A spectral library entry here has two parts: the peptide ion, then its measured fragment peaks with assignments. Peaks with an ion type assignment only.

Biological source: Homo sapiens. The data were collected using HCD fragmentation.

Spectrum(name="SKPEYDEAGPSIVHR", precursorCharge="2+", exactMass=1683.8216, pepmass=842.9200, mass=np.array([136.077, 175.119, 199.107, 216.135, 226.157, 227.103, 312.178, 411.247, 505.195, 708.415, 735.355, 765.440, 836.478, 947.507, 965.521, 1080.545, 1243.610, 1372.652, 1469.701]), abundance=np.array([167, 321, 341, 138, 109, 553, 226, 217, 372, 337, 999, 832, 636, 88, 399, 387, 465, 230, 493]), ion=["Imm-Y", "y1", "b2-17", "b2", "int KP", "int PE", "y2", "y3", "int PEYD", "y6", "y13^2+", "y7", "y8", "y9-18", "y9", "y10", "y11", "y12", "y13"])
Probability correct: 0.99

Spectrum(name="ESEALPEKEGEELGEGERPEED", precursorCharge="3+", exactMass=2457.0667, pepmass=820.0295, mass=np.array([159.076, 187.071, 189.087, 199.071, 199.108, 201.087, 217.082, 227.102, 288.119, 328.113, 346.123, 355.198, 399.150, 417.160, 484.239, 489.181, 645.279, 670.301, 831.346, 851.862, 960.375, 964.919, 1017.411, 1098.482, 1130.493, 1445.600, 1574.618]), abundance=np.array([195, 235, 192, 320, 226, 446, 255, 452, 219, 895, 446, 317, 921, 393, 377, 215, 217, 293, 886, 183, 218, 669, 999, 184, 512, 521, 183]), ion=["int EG-28", "int EG", "a2", "b2-18", "int PE-28", "int EA", "b2", "int PE", "int SEA", "b3-18", "b3", "int PEK", "b4-18", "b4", "int PEKE", "y4", "y5", "int PEKEGE", "y7", "y15^2+", "y8", "y17^2+", "y9", "b20^2+", "y10", "y13", "y14"])
Probability correct: 0.99

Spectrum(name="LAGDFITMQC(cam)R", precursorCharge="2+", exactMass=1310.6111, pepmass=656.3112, mass=np.array([101.072, 120.081, 157.134, 158.092, 175.119, 185.128, 233.164, 242.150, 244.093, 261.159, 318.123, 320.124, 335.148, 357.178, 391.163, 446.181, 463.207, 594.250, 647.305, 695.296, 808.377, 955.451, 1127.493, 1198.515]), abundance=np.array([117, 886, 809, 58, 475, 637, 182, 160, 313, 132, 102, 151, 100, 188, 104, 58, 158, 318, 106, 999, 518, 393, 449, 157]), ion=["Imm-Q", "Imm-F", "a2", "y1-17", "y1", "b2", "int FI-28", "b3", "int AGD", "int FI", "y2-17", "int GDF", "y2", "b4", "int AGDF", "y3-17", "y3", "y4", "parent-18^2+", "y5", "y6", "y7", "y9", "y10"])
Probability correct: 0.99